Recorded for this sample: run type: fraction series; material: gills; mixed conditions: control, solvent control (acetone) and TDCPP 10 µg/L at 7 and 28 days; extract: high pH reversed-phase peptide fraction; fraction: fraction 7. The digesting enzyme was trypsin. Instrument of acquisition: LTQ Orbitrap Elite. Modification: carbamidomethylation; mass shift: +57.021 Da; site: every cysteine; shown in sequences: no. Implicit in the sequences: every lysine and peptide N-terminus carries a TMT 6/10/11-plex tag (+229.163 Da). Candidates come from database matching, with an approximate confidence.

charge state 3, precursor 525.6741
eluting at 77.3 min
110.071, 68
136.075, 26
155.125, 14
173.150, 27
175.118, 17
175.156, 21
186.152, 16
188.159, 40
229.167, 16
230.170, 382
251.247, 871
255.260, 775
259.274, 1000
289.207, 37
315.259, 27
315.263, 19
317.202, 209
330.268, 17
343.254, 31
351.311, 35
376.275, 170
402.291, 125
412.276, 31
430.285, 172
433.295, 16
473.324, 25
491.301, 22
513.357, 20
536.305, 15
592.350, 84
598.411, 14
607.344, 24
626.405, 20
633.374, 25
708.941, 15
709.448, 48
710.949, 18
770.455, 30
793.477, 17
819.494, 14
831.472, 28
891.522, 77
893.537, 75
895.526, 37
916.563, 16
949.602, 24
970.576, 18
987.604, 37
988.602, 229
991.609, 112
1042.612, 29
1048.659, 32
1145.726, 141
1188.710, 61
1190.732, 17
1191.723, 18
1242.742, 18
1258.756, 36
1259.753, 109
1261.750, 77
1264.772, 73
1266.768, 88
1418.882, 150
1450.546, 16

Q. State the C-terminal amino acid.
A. Lysine (K)

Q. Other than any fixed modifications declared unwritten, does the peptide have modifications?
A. Negative.

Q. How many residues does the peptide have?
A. The peptide has 8 residues.

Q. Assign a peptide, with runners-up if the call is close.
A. SIPVKTDK
Certainty: near certain, 99%

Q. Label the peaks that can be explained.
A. [(230.17, "whole tag"), (289.21, "a1+"), (317.20, "b1+"), (376.28, "y1+"), (402.29, "a2+"), (412.28, "b2-H2O+"), (430.29, "b2+"), (491.30, "y2+"), (592.35, "y3+"), (598.41, "a4+"), (626.41, "b4+"), (949.60, "y4+"), (1145.73, "y6+")]

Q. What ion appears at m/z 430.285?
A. m/z 430.285, ion b2+, the first 2 residues (SI), charge 1+.

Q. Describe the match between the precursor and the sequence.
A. The theoretical m/z is 525.6743, which gives an error of -0.4 ppm.